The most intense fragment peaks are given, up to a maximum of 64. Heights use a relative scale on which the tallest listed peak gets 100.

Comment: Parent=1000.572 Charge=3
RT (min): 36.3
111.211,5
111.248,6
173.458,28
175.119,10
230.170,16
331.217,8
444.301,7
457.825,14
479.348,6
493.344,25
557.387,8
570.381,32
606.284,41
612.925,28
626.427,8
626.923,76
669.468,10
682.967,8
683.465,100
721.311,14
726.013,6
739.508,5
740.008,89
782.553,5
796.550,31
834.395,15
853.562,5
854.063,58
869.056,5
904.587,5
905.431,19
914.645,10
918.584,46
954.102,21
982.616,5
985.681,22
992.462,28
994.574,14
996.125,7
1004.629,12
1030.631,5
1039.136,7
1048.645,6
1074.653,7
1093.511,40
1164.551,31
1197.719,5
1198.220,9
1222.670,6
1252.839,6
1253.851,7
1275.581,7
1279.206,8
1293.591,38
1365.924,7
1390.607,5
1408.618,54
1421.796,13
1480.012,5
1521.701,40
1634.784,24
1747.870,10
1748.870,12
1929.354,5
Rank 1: (tmt)-TILK(tmt)APGIILLDEATSALDTSNER
Certainty: very strong
Also possible: -
Mods: a TMT 6/10/11-plex tag on the N-terminus and a TMT 6/10/11-plex tag on K4; Explained intensity: 85%; Bond coverage: 19 of 23; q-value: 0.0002; Source protein: ATP-binding cassette sub-family B member 6 (ABCB6, Q9NP58); Protein positions: 740-763; Species: Homo sapiens; Residues whose order the peaks leave open: P6-G7, T20-E23
Ions assigned: 175.119 [y1], 230.170 [intact tag], 331.217 [b1], 444.301 [b2], 457.825 [b4^2+], 493.344 [b5^2+], 557.387 [b3], 570.381 [b7^2+], 606.284 [y5], 626.923 [b8^2+], 683.465 [b9^2+], 721.311 [y6], 740.008 [b10^2+], 796.550 [b11^2+], 834.395 [y7], 854.063 [b12^2+], 905.431 [y8], 914.645 [b4], 918.584 [b13^2+], 954.102 [b14^2+], 985.681 [b5], 992.462 [y9], 994.574 [parent-H2O^3+], 1004.629 [b15^2+], 1039.136 [b16-H2O^2+], 1074.653 [b17-H2O^2+], 1093.511 [y10], 1164.551 [y11], 1197.719 [b19^2+], 1198.220 [b19^2+ 13C], 1252.839 [b8], 1253.851 [b8 13C], 1275.581 [y12-H2O], 1293.591 [y12], 1365.924 [b9], 1390.607 [y13-H2O], 1408.618 [y13], 1521.701 [y14], 1634.784 [y15], 1747.870 [y16], 1748.870 [y16 13C]

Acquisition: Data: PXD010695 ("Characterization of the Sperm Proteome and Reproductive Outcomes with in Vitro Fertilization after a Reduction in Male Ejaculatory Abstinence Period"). Biological source: Homo sapiens. The sample: material: sperm from semen; clinical group: normal. The enzyme used for digestion was trypsin. Acquisition details: instrument Orbitrap Fusion, fragmentation HCD.